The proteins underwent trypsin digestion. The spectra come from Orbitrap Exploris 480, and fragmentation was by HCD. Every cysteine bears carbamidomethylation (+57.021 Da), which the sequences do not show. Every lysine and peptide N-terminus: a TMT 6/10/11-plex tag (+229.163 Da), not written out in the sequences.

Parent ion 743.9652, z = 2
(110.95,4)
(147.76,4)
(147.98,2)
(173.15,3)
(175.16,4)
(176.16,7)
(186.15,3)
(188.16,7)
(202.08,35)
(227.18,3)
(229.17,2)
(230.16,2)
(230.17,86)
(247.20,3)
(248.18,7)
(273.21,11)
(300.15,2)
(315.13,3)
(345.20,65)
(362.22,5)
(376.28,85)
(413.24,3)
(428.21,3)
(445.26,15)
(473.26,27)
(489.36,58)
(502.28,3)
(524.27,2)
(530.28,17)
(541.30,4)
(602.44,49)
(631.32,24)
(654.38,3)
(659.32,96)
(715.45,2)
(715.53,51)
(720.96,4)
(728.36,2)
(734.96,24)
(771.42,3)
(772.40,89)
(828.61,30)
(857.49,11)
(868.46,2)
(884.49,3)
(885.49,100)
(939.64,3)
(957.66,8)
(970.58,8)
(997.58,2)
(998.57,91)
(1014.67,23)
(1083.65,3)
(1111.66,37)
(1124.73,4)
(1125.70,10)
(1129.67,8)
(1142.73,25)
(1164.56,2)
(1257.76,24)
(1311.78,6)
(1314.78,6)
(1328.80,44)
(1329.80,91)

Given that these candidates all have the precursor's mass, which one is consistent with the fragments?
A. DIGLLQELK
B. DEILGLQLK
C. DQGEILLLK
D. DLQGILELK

DQGEILLLK, choice C. Compare the matched b and y ions: 6 for A, 6 for B, 16 for C and 6 for D.

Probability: 99%
What each peak is: 227.18: int IL; 230.17: intact tag; 300.15: int GEI; 315.13: int QGE; 345.20: b1; 376.28: y1; 413.24: int GEIL; 428.21: int QGEI; 445.26: a2; 473.26: b2; 489.36: y2; 502.28: a3; 530.28: b3; 602.44: y3; 631.32: a4; 659.32: b4; 715.53: y4; 734.96: precursor-H2O++; 772.40: b5; 828.61: y5; 857.49: a6; 868.46: b6-NH3; 885.49: b6; 939.64: y6-H2O; 957.66: y6; 970.58: a7; 998.57: b7; 1014.67: y7; 1083.65: a8; 1111.66: b8; 1124.73: y8-H2O; 1125.70: y8-NH3; 1142.73: y8